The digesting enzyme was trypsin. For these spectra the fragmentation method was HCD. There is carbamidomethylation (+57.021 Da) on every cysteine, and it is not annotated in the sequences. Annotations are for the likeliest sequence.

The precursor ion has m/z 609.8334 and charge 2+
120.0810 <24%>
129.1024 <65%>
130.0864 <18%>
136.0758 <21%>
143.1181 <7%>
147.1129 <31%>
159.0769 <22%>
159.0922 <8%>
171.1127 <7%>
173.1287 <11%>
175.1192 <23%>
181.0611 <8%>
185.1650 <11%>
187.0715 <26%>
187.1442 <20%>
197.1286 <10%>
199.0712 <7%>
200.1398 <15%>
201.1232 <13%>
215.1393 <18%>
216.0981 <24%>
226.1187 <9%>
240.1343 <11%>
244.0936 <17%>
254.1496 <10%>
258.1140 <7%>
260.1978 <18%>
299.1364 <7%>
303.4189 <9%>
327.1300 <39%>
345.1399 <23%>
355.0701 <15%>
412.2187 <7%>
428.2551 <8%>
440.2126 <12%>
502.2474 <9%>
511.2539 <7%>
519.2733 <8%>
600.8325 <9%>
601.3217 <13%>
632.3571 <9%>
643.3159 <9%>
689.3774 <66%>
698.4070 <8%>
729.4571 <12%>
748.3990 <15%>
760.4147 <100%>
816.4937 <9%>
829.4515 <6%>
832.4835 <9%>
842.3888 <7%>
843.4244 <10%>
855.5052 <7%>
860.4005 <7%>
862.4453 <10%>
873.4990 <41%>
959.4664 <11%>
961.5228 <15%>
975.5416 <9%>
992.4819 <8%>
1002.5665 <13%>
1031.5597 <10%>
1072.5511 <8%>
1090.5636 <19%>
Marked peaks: 129.1024 = y1-H2O, 130.0864 = y1-NH3, 147.1129 = y1, 240.1343 = b2-H2O, 260.1978 = y2, 600.8325 = precursor-H2O^2+, 601.3217 = precursor-NH3^2+, 832.4835 = y8, 842.3888 = b8-H2O, 860.4005 = b8, 959.4664 = b9, 961.5228 = y9, 1072.5511 = b10, 1090.5636 = y10
Suggested sequence: KEESDVATVLK
Probability: 99%
Alternatives: nothing close
Modified residues: none
Elemental formula: C52H91N13O20
Bond coverage: 6 of 10
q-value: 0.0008